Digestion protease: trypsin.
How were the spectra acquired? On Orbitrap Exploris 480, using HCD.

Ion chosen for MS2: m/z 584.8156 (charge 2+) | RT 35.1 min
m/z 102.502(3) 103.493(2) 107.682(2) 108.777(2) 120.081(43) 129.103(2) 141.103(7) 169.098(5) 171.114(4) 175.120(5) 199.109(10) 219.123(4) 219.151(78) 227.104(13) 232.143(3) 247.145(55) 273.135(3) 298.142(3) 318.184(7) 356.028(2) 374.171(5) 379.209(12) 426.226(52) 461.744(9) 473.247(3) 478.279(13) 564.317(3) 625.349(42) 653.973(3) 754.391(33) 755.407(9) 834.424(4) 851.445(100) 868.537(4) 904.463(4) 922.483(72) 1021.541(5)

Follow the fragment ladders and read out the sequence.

In neutral form, the 2+ precursor at m/z 584.8156 has a mass of 1167.617 Da.

We read the y series from the C-terminus, starting from water plus a proton (19.018):
y1 175.120: +156.102 = R
y2 232.143: +57.023 = G
y3 379.209: +147.066 = F
y4 478.279: +99.070 = V
y5 625.349: +147.070 = F
y6 754.391: +129.042 = E
y7 851.445: +97.054 = P
y8 922.483: +71.038 = A
Remaining mass between the last y ion and MH+: 246.14 = tentatively F + V, order unknown

The b ions, taken from the N-terminus, build up from a proton (1.007):
b2 247.145: +246.138 = tentatively F + V, order unknown
b3 318.184: +71.039 = A

These singly charged ions give only part of the sequence: <246.138>APEFVFGR.

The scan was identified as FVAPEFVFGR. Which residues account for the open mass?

246.138 Da is FV, whose residues add up to 246.137.
Total: 1167.608 Da calculated, 1167.617 Da from the precursor.

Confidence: firm, 99%
Fragment assignments: immonium F 120.08, internal-AP-CO 141.10, internal-AP 169.10, internal-VA 171.11, y1 175.12, internal-PE-CO 199.11, a2 219.15, internal-PE 227.10, y2 232.14, b2 247.15, internal-APE 298.14, b3 318.18, internal-PEF 374.17, y3 379.21, y7^2+ 426.23, y8^2+ 461.74, y4 478.28, y5 625.35, y6 754.39, y7-NH3 834.42, y7 851.45, y8 922.48